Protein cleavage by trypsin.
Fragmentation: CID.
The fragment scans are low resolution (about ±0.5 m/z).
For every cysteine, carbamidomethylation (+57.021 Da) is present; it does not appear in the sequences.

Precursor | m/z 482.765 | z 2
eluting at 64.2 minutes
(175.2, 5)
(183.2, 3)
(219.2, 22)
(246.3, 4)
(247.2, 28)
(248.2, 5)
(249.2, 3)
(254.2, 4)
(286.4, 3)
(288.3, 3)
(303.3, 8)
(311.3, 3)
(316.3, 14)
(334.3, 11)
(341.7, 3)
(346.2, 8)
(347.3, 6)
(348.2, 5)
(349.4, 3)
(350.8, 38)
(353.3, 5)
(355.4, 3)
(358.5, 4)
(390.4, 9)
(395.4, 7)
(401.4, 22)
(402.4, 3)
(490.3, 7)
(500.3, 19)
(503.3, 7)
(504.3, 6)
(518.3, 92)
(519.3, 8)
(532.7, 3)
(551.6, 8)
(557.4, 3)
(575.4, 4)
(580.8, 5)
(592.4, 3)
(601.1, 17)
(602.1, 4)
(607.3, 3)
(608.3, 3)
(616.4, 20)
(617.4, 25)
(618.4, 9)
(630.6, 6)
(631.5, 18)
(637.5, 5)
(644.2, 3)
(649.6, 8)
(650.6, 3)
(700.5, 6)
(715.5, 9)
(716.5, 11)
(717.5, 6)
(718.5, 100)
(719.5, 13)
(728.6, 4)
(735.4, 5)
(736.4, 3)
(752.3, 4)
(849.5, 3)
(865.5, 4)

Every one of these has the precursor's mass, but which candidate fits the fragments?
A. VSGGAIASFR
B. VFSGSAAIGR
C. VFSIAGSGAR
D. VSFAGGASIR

Answer: C

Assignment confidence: very strong, 99%
Explained peaks: 175.2 is y1+, 219.2 is a2+, 246.3 is y2+, 247.2 is b2+, 303.3 is y3+, 316.3 is b3-H2O+, 334.3 is b3+, 350.8 is y8-H2O++, 390.4 is y4+, 500.3 is b5-H2O+ or y6-H2O+, 518.3 is y6+, 519.3 is y6+ 13C, 557.4 is b6-H2O+, 575.4 is b6+, 631.5 is y7+, 700.5 is y8-H2O+, 718.5 is y8+, 719.5 is b8+, 865.5 is y9+